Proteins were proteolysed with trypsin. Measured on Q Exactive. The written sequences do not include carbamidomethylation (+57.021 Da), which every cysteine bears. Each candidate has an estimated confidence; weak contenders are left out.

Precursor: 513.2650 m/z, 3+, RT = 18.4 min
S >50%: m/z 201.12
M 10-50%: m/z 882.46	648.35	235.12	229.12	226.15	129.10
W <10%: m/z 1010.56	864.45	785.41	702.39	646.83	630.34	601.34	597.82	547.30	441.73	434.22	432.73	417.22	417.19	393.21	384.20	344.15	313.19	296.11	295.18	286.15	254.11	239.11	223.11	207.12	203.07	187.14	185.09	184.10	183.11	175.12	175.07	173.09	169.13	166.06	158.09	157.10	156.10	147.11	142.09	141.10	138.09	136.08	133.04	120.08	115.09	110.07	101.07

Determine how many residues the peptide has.
Length: 13 residues.

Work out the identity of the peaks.
175.12 -> y1 +R | 434.22 -> y3 +MQ | 547.30 -> y4 +L | 648.35 -> y5 +T | 785.41 -> y6 +H | 393.21 -> y6²⁺ | 882.46 -> y7 +P | 441.73 -> y7²⁺ | 1010.56 -> y8 +K | 597.82 -> y10²⁺ +SP | 229.12 -> b2 +DL | 344.15 -> b3 +D | 158.09 -> y1-NH3 | 286.15 -> y2-NH3 | 417.19 -> y3-NH3 | 630.34 -> y5-H2O | 384.20 -> y6-H2O²⁺ | 864.45 -> y7-H2O | 432.73 -> y7-H2O²⁺ | 201.12 -> a2 | 157.10 -> int SP-CO | 175.07 -> int DS-CO | 185.09 -> int SP | 203.07 -> int DS | 207.12 -> int PH-CO | 226.15 -> int PK | 235.12 -> int PH | 239.11 -> int HT | 295.18 -> int SPK-H2O | 313.19 -> int SPK | 101.07 -> imm(Q) | 110.07 -> imm(H)

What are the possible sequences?
1. DLDSPKPHTLMQR, 99%

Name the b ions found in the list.
b2 and b3.

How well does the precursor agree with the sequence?
Expected m/z 513.2646; deviation +0.9 ppm.